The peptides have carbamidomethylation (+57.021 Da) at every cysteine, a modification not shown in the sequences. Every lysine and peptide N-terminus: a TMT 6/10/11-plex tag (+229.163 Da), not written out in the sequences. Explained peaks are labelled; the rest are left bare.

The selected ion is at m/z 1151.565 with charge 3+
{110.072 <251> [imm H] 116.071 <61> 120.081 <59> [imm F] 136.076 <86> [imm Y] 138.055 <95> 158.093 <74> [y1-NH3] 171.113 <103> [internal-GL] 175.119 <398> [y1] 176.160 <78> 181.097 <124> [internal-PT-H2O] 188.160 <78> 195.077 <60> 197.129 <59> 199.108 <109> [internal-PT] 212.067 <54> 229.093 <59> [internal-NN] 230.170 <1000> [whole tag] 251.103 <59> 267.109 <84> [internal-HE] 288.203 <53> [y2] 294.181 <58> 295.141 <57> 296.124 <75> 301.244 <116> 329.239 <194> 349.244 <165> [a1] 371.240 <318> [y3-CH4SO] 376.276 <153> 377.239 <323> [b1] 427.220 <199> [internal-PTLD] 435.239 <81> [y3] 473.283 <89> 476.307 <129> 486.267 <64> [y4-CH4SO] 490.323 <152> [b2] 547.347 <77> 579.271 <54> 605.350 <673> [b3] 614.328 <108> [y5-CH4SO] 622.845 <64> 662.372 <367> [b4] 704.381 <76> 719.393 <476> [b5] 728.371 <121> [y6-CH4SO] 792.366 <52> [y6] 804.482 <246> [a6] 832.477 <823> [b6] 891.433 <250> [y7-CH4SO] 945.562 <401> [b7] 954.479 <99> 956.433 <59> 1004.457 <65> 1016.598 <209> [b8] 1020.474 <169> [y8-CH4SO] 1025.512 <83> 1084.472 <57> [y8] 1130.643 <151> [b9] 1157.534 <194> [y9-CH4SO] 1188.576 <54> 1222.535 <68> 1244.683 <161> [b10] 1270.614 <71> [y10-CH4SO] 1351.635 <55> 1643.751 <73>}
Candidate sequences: {"FLDGGLLANNPTLDAM(+15.99)TEIHEYNQDM(+15.99)IR": "near certain"}
Molecular formula: C146[13C]4H235N38[15N]O50S2
Monoisotopic mass: 3451.6591 Da
Backbone bonds with an ion: 15 of 27
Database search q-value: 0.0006
Organism: Mus musculus
Neutral mass: 3451.673 Da
Residues whose order the peaks leave open: P11-H20, E21-Y22, N23-D25

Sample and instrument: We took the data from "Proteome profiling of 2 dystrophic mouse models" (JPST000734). Material from Mus musculus was analysed. Conditions of this sample: strain: C57BL/6 background; material: tibialis anterior muscle; health: mixed: healthy and Duchenne muscular dystrophy models; time: 80 weeks of age; multiplexed genotypes: wild type, mdx, mdx52 (3 mice each); fraction: IEF fraction 18. The digestion used trypsin. Fragmentation: HCD; instrument: Q Exactive.